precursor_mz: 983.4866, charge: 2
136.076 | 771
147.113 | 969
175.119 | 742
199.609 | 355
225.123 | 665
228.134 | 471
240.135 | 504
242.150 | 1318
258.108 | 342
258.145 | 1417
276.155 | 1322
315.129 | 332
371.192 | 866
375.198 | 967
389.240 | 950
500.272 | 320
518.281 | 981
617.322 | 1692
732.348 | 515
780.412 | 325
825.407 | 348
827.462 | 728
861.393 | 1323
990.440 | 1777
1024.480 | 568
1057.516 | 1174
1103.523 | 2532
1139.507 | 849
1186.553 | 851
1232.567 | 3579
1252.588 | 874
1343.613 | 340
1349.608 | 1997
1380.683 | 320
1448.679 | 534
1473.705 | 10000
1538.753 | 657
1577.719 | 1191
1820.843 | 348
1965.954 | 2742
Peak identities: {"immonium Y": 136.076, "y(1)": 147.113, "b(3)": 228.134, "int(GAE)": 258.108, "y(2)-H2O": 258.145, "y(2)": 276.155, "int(GGAE)": 315.129, "y(3)": 389.240, "y(4)-H2O": 500.272, "y(4)": 518.281, "y(6)": 780.412, "y(14)-H2O^2": 825.407, "b(9)": 827.462, "y(8)": 1024.480, "b(11)": 1057.516, "y(9)": 1139.507, "b(12)": 1186.553, "y(10)": 1252.588, "b(13)": 1349.608, "y(11)": 1380.683, "b(14)": 1448.679, "y(13)": 1538.753, "b(15)": 1577.719, "prec": 1965.954}
Putative IDs:
* IGGAEGTKLDDEYVEIEK [0.99]
Formula: C85H136N20O33 | Calculated mass: 1964.9579 Da | Error: +0.4 ppm | Backbone bonds with an ion: 13 of 17 | Neutral mass: 1964.959 Da | Order taken from the database: I1-G3, A4-E5, G6-T7

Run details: The sample was sourced from Schistosoma mansoni. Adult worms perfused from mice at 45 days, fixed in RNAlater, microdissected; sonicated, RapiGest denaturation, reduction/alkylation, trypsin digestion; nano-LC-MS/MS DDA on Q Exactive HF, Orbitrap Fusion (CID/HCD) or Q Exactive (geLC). Experimental condition: material: esophageal fragment; time: adult, 45 days after mouse infection. Digestion was done with trypsin.